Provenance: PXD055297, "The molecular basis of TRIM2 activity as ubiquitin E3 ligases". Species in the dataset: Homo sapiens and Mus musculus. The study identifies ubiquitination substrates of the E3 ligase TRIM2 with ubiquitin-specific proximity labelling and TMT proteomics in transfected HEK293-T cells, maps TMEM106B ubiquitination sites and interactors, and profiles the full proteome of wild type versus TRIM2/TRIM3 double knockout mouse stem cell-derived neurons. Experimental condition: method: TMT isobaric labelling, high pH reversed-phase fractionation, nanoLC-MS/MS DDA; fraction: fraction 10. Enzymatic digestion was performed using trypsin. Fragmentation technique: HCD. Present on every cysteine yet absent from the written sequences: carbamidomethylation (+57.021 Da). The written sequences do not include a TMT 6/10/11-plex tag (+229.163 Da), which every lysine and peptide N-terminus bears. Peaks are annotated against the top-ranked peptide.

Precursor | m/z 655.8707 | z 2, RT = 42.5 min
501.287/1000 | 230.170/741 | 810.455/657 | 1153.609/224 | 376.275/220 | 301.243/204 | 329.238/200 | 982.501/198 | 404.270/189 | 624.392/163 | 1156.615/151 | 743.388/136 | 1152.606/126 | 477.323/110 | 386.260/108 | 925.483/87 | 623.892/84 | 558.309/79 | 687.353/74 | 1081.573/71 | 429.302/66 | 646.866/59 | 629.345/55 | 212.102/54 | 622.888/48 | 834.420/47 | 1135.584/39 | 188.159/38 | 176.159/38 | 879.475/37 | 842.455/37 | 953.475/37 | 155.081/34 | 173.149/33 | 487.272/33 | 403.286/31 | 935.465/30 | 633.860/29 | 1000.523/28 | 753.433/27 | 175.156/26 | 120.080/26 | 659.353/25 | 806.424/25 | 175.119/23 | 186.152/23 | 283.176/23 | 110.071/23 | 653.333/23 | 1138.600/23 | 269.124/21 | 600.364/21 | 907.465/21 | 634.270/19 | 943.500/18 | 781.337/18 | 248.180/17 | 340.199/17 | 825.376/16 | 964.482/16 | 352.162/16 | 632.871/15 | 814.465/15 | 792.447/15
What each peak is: 376.275 -> y1 +K, 477.323 -> y2 +T, 624.392 -> y3 +F, 753.433 -> y4 +E, 810.455 -> y5 +G, 925.483 -> y6 +N[Deamidated], 982.501 -> y7 +G, 329.238 -> b1 +V, 386.260 -> b2 +G, 501.287 -> b3 +N[Deamidated], 558.309 -> b4 +G, 687.353 -> b5 +E, 834.420 -> b6 +F, 935.465 -> b7 +T, 792.447 -> y5-H2O, 907.465 -> y6-H2O, 301.243 -> a1, 659.353 -> a5, 806.424 -> a6, 646.866 -> precursor-H2O 2+, 120.080 -> immonium F, 230.170 -> tag ion
Interpretation: VGN[Deamidated]GEFTK
Confidence in the match: high, 99%
Modifications: deamidation on N3
Elemental formula: C53[13C]8H97N11[15N]2O18
Precursor mass error: -1.2 ppm
Matched intensity: 67%